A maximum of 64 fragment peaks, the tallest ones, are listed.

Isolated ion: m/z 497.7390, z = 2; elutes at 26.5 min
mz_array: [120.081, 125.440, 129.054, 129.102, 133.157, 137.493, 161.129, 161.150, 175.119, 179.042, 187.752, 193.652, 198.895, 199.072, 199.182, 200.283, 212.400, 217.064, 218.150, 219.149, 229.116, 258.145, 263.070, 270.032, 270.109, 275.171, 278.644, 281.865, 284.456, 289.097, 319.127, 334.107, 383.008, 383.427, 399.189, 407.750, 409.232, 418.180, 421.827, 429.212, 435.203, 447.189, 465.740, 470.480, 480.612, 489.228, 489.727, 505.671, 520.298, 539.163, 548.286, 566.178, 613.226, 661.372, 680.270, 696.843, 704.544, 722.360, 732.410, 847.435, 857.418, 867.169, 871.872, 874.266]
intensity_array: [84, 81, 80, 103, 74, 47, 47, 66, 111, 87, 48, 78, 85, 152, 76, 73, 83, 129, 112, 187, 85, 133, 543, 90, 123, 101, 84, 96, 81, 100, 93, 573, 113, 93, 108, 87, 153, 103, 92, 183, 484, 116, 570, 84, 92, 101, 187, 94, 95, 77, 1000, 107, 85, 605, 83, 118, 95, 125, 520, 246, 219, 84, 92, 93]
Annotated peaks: y1-H2O+ at 129.102, b2-CH4SO+ at 199.072, y2-NH3+ at 258.145, b2+ at 263.070, b3-CH4SO+ at 270.109, y2+ at 275.171, internal C(cam)Q at 289.097, b3+ at 334.107, y3-NH3+ at 418.180, y3+ at 435.203, b4+ at 447.189, precursor-CH4SO++ at 465.740, precursor-NH3++ at 489.228, y4+ at 548.286, y5+ at 661.372, y6+ at 732.410, y7+ at 847.435
Match: M(ox)DAILC(cam)QK 0.99
Modified residues: oxidation on M1 and carbamidomethylation on C6
Calculated monoisotopic mass: 993.4623 Da
Precursor error: +1.1 ppm
Explained intensity: 55%
Backbone bonds with an ion: 6 of 7
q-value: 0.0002
Source protein: ABC transporter, ATP-binding protein (cbdbA1715, A0A916NZX0)
Position in protein: 1-8
Taxon: Dehalococcoides mccartyi
Neutral mass: 993.463 Da
Order not shown by the fragments: Q7-K8

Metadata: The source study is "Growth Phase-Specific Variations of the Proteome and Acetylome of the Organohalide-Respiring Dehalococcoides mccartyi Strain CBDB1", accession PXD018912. The sample comes from Dehalococcoides mccartyi CBDB1. Proteolysis: trypsin.